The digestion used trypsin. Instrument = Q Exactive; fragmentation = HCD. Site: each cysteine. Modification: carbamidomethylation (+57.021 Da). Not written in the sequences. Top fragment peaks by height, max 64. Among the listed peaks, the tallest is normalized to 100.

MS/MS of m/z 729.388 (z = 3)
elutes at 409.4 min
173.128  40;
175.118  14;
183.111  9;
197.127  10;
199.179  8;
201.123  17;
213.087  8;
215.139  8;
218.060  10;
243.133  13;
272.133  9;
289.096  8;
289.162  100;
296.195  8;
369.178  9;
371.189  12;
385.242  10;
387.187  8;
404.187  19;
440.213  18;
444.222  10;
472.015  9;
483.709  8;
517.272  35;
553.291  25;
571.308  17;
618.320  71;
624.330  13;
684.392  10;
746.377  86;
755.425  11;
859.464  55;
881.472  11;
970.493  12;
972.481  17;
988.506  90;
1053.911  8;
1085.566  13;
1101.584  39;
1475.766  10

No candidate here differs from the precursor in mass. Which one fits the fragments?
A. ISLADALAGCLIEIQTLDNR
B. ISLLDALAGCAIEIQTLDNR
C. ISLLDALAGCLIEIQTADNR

A, peptide ISLADALAGCLIEIQTLDNR.

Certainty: 99%
Fragment assignments: 175.118 y1 | 289.162 y2 | 404.187 y3 | 517.272 y4 | 618.320 y5 | 746.377 y6 | 859.464 y7 | 988.506 y8 | 1101.584 y9 | 201.123 b2 | 385.242 b4 | 571.308 b6 | 684.392 b7 | 755.425 b8 | 972.481 b10 | 1085.566 b11 | 272.133 y2-NH3 | 970.493 y8-H2O | 183.111 b2-H2O | 296.195 b3-H2O | 553.291 b6-H2O | 173.128 a2 | 197.127 int. TL-H2O | 215.139 int. TL | 218.060 int. GC | 243.133 int. IE | 289.096 int. AGC | 371.189 int. EIQ | 387.187 int. SLAD